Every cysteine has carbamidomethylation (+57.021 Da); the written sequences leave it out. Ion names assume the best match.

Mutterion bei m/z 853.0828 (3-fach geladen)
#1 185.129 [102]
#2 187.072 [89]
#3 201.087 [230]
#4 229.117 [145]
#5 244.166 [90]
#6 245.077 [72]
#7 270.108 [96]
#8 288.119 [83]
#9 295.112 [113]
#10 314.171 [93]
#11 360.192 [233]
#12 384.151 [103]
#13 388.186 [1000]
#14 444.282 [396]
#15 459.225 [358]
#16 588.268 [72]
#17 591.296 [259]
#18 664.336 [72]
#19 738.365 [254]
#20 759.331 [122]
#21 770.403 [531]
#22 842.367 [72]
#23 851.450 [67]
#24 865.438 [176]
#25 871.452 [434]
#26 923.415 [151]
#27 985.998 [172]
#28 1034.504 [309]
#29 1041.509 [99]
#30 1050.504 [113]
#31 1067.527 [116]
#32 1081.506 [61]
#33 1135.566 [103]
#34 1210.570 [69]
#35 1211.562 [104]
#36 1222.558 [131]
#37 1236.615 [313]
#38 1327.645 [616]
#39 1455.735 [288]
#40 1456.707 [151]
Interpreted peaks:
- 295.112: b2
- 444.282: y4
- 770.403: y7
- 871.452: y8
- 923.415: b8
- 1034.504: y9
- 1135.566: y10
- 1222.558: b11
- 1236.615: y11
Proposed peptide: M(ox)FTGIVEEIGEVTTYTPNDPLSK
How sure: fairly confident, 90%
Chemical formula: C113H177N25O40S
Error: -1.5 ppm
Intensity explained: 31%
Cleavages seen: 9 of 22
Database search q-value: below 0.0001
Taxon: Sordaria macrospora
Precursor neutral mass: 2556.227 Da

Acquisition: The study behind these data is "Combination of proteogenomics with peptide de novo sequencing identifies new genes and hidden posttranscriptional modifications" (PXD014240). The sample under study is from Sordaria macrospora. Conditions of this sample: strain: R19027 (wild type); genotype: wild type; genome: PRJNA391581; material: mycelium; time: 7 days; medium: BMM liquid medium; method: trypsin digestion, pH 8. Digest: trypsin.